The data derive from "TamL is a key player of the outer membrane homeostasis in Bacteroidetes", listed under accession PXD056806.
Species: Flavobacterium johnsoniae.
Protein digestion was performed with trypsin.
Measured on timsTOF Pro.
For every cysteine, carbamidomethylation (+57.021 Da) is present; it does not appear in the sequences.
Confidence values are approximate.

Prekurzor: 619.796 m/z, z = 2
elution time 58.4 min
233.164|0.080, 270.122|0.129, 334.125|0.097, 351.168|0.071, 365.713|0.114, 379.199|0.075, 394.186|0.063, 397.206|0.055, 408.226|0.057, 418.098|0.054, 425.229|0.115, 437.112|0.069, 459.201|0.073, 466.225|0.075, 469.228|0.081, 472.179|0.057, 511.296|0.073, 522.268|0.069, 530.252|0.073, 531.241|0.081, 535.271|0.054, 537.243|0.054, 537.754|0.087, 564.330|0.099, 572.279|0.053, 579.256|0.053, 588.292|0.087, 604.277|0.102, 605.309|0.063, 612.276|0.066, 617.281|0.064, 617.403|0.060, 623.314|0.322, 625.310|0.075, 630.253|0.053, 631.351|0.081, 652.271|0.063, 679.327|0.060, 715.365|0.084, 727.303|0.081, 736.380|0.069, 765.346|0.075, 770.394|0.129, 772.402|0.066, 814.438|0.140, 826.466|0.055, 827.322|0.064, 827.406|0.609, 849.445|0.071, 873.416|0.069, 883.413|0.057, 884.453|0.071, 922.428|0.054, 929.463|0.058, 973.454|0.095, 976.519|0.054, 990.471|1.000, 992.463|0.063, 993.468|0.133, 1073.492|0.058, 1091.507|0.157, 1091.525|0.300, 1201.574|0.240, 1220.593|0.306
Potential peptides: {"FTYGFTNNFK": 0.99}
Modifications: none
Intensity explained: 37%
Assigned peaks:
233.164|0.080 = ?, 270.122|0.129 = ?, 334.125|0.097 = ?, 351.168|0.071 = ?, 365.713|0.114 = ?, 379.199|0.075 = ?, 394.186|0.063 = ?, 397.206|0.055 = ?, 408.226|0.057 = y3, 418.098|0.054 = ?, 425.229|0.115 = ?, 437.112|0.069 = ?, 459.201|0.073 = ?, 466.225|0.075 = ?, 469.228|0.081 = ?, 472.179|0.057 = ?, 511.296|0.073 = ?, 522.268|0.069 = y4, 530.252|0.073 = ?, 531.241|0.081 = ?, 535.271|0.054 = ?, 537.243|0.054 = ?, 537.754|0.087 = y9-NH3++, 564.330|0.099 = ?, 572.279|0.053 = ?, 579.256|0.053 = ?, 588.292|0.087 = ?, 604.277|0.102 = ?, 605.309|0.063 = y5-H2O, 612.276|0.066 = ?, 617.281|0.064 = ?, 617.403|0.060 = ?, 623.314|0.322 = y5, 625.310|0.075 = ?, 630.253|0.053 = ?, 631.351|0.081 = ?, 652.271|0.063 = ?, 679.327|0.060 = ?, 715.365|0.084 = ?, 727.303|0.081 = ?, 736.380|0.069 = ?, 765.346|0.075 = ?, 770.394|0.129 = y6, 772.402|0.066 = ?, 814.438|0.140 = ?, 826.466|0.055 = ?, 827.322|0.064 = ?, 827.406|0.609 = y7, 849.445|0.071 = ?, 873.416|0.069 = ?, 883.413|0.057 = ?, 884.453|0.071 = ?, 922.428|0.054 = ?, 929.463|0.058 = ?, 973.454|0.095 = y8-NH3, 976.519|0.054 = ?, 990.471|1.000 = y8, 992.463|0.063 = ?, 993.468|0.133 = ?, 1073.492|0.058 = y9-H2O, 1091.507|0.157 = y9, 1091.525|0.300 = ?, 1201.574|0.240 = ?, 1220.593|0.306 = ?